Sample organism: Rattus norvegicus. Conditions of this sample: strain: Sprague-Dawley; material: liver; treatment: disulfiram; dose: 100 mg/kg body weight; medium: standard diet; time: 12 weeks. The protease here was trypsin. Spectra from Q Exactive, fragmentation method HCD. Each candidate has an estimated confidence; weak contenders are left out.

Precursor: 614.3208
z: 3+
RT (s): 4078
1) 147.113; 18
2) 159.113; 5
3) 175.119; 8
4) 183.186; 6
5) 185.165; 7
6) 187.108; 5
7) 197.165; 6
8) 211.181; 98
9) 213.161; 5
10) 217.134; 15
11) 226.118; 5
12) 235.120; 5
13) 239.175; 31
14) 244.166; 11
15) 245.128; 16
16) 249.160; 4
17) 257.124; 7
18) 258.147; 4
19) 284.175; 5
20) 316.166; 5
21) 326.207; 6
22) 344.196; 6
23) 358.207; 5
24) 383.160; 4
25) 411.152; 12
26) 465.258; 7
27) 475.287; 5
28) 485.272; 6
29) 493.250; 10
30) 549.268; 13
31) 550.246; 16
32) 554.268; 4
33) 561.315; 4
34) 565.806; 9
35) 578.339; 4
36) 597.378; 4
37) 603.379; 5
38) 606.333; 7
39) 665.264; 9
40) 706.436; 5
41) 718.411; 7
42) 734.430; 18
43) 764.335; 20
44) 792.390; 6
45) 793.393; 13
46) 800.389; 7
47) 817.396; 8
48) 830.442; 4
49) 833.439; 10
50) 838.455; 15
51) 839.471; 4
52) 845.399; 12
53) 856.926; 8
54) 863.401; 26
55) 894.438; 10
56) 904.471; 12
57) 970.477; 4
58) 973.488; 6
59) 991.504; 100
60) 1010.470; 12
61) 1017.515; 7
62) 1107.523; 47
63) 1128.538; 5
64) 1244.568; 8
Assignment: KLGAQVHPFVVDC(cam)SQR
ID confidence: confident, 99%
PTMs: carbamidomethylation on C13
Chemical formula: C80H129N25O23S
Theoretical neutral mass: 1839.9414 Da
Precursor error: -0.4 ppm
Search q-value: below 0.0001
Marked peaks:
y1: 175.119
internal-GAQ: 257.124
internal-PFV: 344.196
y4: 550.246
y9²⁺: 554.268
b6: 597.378
y5: 665.264
a7: 706.436
b7: 734.430
y6: 764.335
y14²⁺: 800.389
y7-H2O: 845.399
y15²⁺: 856.926
y7: 863.401
y8: 1010.470
y9: 1107.523
y10: 1244.568